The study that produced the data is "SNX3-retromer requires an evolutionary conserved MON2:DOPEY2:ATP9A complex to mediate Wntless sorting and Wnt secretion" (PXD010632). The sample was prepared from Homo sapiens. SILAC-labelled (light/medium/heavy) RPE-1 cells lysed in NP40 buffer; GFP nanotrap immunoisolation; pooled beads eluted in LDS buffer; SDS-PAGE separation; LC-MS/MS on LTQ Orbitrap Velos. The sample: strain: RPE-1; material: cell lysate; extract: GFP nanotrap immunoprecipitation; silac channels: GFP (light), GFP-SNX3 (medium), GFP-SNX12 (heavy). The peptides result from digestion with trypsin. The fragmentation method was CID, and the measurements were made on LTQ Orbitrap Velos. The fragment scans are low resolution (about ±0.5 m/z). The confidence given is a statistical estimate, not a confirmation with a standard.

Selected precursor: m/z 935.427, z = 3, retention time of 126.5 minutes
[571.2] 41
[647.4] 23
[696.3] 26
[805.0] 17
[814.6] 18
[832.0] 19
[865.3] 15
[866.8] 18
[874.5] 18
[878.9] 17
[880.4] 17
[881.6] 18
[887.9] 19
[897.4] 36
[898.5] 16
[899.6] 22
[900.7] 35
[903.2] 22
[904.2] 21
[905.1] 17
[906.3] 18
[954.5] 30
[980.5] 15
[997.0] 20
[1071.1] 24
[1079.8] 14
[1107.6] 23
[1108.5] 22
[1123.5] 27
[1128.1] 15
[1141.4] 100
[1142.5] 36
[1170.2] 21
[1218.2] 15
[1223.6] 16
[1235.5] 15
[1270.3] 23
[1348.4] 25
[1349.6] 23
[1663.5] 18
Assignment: IGWSLDSC(+57.02)STQLGEEPFSYGYGGTGK(+8.01) [90%]
Mods: carbamidomethylation on C8 and a heavy SILAC label on K26
Matched intensity: 46%
Bond coverage: 7 of 25
Source protein: Heterogeneous nuclear ribonucleoprotein U-like protein 1 (HNRNPUL1, Q9BUJ2)
Order taken from the database: I1-Q11, G13-E14, P16-F17, S18-Y19, G20-G22, G23-K26
Interpreted peaks: 647.4: y7, 897.4: y9, 1141.4: y11, 571.2: y11^2+, 1270.3: y12, 1235.5: b11, 1348.4: b12, 1663.5: b15, 954.5: b17^2+, 1079.8: b19^2+, 1218.2: b22^2+, 880.4: y9-17, 1107.6: b10 or b20^2+, 898.5: y9 M+1, 1142.5: y11 M+1